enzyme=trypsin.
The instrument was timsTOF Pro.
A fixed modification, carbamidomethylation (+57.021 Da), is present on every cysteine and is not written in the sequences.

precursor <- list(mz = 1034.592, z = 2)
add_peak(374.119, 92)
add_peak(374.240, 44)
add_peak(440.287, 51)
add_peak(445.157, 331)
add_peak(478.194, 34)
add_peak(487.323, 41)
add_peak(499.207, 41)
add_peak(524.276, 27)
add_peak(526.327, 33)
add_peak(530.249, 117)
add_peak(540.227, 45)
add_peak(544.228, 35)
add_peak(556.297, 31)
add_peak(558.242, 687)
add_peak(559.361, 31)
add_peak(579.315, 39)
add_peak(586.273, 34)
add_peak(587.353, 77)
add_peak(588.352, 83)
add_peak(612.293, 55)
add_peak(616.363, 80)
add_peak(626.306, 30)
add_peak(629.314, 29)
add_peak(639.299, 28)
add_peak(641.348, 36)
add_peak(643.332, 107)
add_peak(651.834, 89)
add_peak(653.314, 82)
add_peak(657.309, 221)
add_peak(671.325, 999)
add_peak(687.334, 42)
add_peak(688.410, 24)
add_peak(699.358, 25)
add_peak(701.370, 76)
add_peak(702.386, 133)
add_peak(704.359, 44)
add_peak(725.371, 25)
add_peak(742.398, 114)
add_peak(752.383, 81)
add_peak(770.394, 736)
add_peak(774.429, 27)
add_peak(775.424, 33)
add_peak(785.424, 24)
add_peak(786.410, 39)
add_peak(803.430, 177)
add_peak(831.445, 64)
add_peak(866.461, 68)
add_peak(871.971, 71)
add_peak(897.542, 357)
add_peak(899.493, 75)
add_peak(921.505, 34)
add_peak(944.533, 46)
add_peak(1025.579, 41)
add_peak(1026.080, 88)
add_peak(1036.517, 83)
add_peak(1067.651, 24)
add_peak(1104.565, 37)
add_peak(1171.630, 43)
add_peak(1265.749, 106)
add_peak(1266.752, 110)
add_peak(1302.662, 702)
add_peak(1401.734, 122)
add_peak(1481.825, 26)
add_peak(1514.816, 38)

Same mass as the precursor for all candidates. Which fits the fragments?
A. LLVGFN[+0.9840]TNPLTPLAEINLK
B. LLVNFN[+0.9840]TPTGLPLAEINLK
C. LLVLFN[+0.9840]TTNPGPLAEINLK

Final answer: B, LLVNFN[+0.9840]TPTGLPLAEINLK.

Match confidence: near certain, 99%
Peaks accounted for:
y3	374.240
b4	440.287
y4	487.323
a5	559.361
b5	587.353
y5	616.363
b6	702.386
b7-H2O	785.424
b7-NH3	786.410
b7	803.430
y16²⁺	871.971
y8	897.542
y17²⁺	921.505
prec-H2O²⁺	1025.579
prec-NH3²⁺	1026.080
y10	1067.651
b11	1171.630
y12	1265.749
y12 M+1	1266.752
y14	1481.825